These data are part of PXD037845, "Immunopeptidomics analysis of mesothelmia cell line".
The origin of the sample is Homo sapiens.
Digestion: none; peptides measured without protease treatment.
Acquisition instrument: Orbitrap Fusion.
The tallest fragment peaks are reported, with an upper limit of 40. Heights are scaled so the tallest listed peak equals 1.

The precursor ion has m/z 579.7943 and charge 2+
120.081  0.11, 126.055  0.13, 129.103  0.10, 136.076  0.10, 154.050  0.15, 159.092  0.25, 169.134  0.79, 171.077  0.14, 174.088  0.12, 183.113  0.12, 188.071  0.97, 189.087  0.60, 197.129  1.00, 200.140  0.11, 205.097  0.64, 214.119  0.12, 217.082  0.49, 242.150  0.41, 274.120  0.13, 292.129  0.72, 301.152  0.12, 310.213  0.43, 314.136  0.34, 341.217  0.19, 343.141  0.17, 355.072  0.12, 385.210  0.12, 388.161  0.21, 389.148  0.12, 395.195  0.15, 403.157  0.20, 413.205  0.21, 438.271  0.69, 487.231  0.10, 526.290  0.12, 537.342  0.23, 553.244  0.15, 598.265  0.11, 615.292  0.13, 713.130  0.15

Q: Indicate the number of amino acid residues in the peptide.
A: 10 residues in total.

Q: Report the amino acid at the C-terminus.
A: Residue: tryptophan (W).

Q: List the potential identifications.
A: SEPVIQVNSW (99%)

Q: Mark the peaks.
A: imm(W) (159.092), a2 (189.087), y1 (205.097), b2 (217.082), y2-H2O (274.120), y2 (292.129), internal VNS (301.152), internal PVI (310.213), b3 (314.136), internal VIQ (341.217), a4 (385.210), y3-H2O (388.161), y3-NH3 (389.148), b4-H2O (395.195), b4 (413.205), internal PVIQ (438.271), y4-H2O (487.231), b5 (526.290), internal PVIQV (537.342), y5-H2O (615.292)

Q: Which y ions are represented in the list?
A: y1 and y2.